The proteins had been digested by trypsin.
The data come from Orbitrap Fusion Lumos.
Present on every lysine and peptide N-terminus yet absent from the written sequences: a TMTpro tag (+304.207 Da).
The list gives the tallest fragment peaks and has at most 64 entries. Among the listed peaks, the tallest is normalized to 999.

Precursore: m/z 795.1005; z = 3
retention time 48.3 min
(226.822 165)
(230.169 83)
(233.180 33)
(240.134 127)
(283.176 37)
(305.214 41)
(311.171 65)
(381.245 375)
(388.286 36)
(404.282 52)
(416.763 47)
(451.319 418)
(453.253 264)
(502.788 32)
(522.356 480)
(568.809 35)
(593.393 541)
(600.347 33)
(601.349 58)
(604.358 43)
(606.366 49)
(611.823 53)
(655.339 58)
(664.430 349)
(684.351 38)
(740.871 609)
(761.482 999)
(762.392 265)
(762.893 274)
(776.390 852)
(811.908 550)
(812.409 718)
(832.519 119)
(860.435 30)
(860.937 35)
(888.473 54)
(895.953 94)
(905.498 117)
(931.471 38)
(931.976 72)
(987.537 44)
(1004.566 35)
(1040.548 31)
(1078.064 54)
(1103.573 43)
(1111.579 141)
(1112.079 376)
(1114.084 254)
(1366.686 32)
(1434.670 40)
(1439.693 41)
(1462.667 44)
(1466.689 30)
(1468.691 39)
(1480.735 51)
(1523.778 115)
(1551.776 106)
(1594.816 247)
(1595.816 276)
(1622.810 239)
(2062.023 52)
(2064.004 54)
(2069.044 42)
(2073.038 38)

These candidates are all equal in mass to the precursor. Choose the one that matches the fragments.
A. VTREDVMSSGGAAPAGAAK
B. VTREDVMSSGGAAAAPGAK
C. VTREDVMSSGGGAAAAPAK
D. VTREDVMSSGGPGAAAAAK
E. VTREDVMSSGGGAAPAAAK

It is E, VTREDVMSSGGGAAPAAAK. Counting the matched b and y ions gives 13 for A, 11 for B, 21 for C, 15 for D and 25 for E.

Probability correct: 99%
Peak labels:
y1	451.319
y2	522.356
y3	593.393
y4	664.430
y5	761.482
y5++	381.245
y6	832.519
y6++	416.763
b1	404.282
b5	905.498
b5++	453.253
b6	1004.566
b6++	502.788
b8++	611.823
b9++	655.339
b10	1366.686
b12	1480.735
b12++	740.871
b13	1551.776
b13++	776.390
b14	1622.810
b14++	811.908
b15++	860.435
b16++	895.953
b17++	931.471
b5-NH3	888.473
b6-NH3	987.537
a13	1523.778
a14	1594.816
int. AAP	240.134
int. AAPA	311.171
cleaved tag	305.214
b14++ isotope	812.409
b15++ isotope	860.937
b17++ isotope	931.976
a14 isotope	1595.816